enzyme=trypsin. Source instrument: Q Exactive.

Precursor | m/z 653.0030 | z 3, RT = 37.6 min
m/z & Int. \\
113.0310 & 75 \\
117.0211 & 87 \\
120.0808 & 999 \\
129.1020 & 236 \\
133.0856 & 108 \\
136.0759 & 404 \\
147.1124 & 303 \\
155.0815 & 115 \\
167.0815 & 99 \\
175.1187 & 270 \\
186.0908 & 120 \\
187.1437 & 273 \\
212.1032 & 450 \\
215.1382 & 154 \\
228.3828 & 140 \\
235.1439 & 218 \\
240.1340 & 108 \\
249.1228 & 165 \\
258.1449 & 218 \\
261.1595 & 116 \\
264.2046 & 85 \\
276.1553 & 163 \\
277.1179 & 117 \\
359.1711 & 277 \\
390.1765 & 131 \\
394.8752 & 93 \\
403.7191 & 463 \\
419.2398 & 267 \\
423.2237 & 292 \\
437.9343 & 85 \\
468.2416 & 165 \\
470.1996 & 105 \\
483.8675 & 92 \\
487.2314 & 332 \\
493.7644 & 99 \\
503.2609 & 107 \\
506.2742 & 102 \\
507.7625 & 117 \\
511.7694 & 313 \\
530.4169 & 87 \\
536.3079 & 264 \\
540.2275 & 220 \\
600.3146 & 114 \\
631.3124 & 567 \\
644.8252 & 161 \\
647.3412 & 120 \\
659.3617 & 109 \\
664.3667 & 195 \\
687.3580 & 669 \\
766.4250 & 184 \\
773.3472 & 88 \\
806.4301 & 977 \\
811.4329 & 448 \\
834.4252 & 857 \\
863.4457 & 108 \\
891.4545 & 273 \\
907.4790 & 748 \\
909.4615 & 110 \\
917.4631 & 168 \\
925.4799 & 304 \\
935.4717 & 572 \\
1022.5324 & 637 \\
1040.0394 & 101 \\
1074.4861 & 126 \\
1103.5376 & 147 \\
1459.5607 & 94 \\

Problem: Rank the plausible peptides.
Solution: YVRPGGGFTPNFQLFEK
Confidence in the match: very strong

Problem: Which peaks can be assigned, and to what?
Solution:
  120.0808 F immonium
  806.4301 a8
  834.4252 b8
  907.4790 a9
  687.3580 b7
  1022.5324 y8
  935.4717 b9
  212.1032 int. PN
  811.4329 y6
  136.0759 Y immonium
  487.2314 int. PNFQ
  511.7694 y8++
  925.4799 y7
  147.1124 y1
  423.2237 y3
  359.1711 int. PNF
  419.2398 b3
  536.3079 y4
  129.1020 y1-H2O
  258.1449 y2-H2O
  235.1439 a2
  664.3667 y5
  917.4631 b9-H2O
  249.1228 int. FT
  468.2416 b9++
  276.1553 y2
  390.1765 int. NFQ
  647.3412 y5-NH3
  507.7625 b10-H2O++
  277.1179 int. FE
  261.1595 int. LF
  155.0815 int. PG
  600.3146 int. PNFQL
  659.3617 a7
  503.2609 y8-NH3++

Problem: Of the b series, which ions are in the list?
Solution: b3, b7, b8 and b9.